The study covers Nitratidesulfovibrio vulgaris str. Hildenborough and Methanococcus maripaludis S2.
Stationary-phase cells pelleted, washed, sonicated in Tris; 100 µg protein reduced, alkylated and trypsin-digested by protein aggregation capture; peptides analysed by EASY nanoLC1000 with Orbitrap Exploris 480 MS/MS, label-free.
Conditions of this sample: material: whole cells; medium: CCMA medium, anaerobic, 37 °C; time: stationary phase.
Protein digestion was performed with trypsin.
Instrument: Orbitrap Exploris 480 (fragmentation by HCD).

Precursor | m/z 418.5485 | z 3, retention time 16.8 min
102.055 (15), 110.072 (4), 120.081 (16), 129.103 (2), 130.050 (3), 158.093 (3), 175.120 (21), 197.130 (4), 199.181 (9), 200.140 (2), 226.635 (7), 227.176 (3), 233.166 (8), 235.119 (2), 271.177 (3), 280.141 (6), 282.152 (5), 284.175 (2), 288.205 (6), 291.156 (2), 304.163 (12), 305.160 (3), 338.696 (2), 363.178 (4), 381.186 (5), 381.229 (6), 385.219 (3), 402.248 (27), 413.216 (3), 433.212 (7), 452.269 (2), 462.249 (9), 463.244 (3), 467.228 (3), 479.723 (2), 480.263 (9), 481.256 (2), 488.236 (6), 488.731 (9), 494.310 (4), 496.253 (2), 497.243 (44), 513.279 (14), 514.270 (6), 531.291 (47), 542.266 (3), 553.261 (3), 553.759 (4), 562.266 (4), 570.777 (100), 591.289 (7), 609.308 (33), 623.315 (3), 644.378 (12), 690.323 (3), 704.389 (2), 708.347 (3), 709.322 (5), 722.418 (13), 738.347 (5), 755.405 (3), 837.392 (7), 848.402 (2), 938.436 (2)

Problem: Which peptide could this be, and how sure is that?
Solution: IFQRFEEER [firm]

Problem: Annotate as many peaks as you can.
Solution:
imm(E) 102.055
imm(F) 120.081
y(1)-NH3 158.093
y(1) 175.120
a(2) 233.166
y(2) 304.163
b(7)-NH3(2+) 467.228
y(7)-H2O(2+) 488.236
y(7)-NH3(2+) 488.731
y(7)(2+) 497.243
y(8)-NH3(2+) 562.266
y(8)(2+) 570.777
y(5) 709.322
Probably mixed in: AAHTVEIENLR, charge 3, m/z 418.23; its peaks: b(3) 280.141, y(2) 288.205, y(3) 402.248, y(4) 531.291, y(5) 644.378